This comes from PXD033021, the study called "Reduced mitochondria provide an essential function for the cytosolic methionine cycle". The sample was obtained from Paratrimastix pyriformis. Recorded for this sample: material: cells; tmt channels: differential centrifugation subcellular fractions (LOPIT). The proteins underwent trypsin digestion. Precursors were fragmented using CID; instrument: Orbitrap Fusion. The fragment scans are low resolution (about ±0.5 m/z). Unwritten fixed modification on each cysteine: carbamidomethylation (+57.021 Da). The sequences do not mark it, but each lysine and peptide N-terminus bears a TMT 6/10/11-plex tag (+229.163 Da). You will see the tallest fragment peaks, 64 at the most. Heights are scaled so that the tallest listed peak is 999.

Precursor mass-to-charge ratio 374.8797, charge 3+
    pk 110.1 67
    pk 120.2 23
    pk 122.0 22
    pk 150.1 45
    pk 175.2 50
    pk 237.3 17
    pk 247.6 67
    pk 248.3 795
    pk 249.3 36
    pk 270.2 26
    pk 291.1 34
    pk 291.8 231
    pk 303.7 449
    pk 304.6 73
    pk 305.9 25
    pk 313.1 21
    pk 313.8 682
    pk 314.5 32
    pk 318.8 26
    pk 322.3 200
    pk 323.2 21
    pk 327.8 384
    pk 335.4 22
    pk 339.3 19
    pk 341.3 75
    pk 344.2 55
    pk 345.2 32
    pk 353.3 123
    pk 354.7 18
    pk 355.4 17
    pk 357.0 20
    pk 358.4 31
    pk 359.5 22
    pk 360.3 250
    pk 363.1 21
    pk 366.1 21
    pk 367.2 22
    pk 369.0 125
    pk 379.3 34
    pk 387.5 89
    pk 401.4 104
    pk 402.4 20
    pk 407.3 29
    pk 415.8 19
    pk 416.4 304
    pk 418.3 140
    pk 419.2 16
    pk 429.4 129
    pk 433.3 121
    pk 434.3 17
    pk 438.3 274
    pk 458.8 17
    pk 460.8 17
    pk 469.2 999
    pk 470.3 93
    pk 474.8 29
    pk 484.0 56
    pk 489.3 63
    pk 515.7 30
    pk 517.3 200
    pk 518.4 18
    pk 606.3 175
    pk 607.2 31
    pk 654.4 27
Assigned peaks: 175.2 is y1 +R; 322.3 is y2 +F; 469.2 is y3 +F; 606.3 is y4 +H; 303.7 is y4++; 353.3 is y5++ +V; 418.3 is b2 +TS; 517.3 is b3 +V; 654.4 is b4 +H; 327.8 is b4++; 401.4 is b5++ +F; 474.8 is b6++ +F; 489.3 is a3; 369.0 is precursor-H2O+++; 110.1 is Imm-H; 120.2 is Imm-F; 419.2 is b2 isotope; 470.3 is y3 isotope; 518.4 is b3 isotope; 607.2 is y4 isotope
Call: TSVHFFR
Match probability: 95%
Lower-ranked matches: none in contention
Mods: only the fixed ones
Elemental formula: C50[13C]4H80N13[15N]O12
Calculated mass: 1121.6185 Da
Error: -1.1 ppm
Protein: 60S ribosomal protein L25 (PAPYR_9730, A0ABQ8UET1)
Protein's organism: Paratrimastix pyriformis
Precursor neutral mass: 1121.617 Da